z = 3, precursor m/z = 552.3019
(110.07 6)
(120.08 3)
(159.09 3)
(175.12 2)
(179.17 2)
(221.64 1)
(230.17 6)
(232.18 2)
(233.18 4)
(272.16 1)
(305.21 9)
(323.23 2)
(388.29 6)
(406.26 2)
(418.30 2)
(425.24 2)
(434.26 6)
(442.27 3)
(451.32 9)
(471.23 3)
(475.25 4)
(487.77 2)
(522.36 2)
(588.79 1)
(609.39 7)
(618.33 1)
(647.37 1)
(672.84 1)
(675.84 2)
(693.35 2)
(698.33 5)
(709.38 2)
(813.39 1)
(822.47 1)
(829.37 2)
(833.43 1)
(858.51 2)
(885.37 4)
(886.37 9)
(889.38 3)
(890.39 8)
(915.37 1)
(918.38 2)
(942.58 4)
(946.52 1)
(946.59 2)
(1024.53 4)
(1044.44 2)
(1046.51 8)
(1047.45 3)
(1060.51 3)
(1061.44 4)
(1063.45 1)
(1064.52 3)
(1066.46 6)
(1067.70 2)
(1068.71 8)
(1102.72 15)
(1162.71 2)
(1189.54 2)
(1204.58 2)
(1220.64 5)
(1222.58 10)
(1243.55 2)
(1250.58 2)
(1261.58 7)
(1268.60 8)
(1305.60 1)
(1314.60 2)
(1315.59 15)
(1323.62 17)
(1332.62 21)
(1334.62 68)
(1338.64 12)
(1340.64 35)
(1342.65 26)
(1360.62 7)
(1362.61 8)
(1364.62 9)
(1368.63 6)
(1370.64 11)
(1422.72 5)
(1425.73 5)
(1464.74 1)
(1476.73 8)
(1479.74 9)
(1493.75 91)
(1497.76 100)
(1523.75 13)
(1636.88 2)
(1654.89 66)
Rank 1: (+304.21)-EFQLSDSAK(+304.21) with a sodium ion in place of a proton (+21.982 Da); the site is not settled (tentative)
Observed mass: 1653.884 Da
Ion assignments: 1654.89 = parent | 305.21 = whole tag | 451.32 = y1 | 1046.51 = b6 | 609.39 = y3 | 434.26 = b1 | 120.08 = immonium F | 709.38 = b3 | 1204.58 = b8 | 406.26 = a1 | 522.36 = y2 | 946.52 = y6 | 833.43 = y5 | 822.47 = b4

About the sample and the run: The biological material was derived from Rattus norvegicus. enzyme=trypsin. Spectra from Q Exactive HF.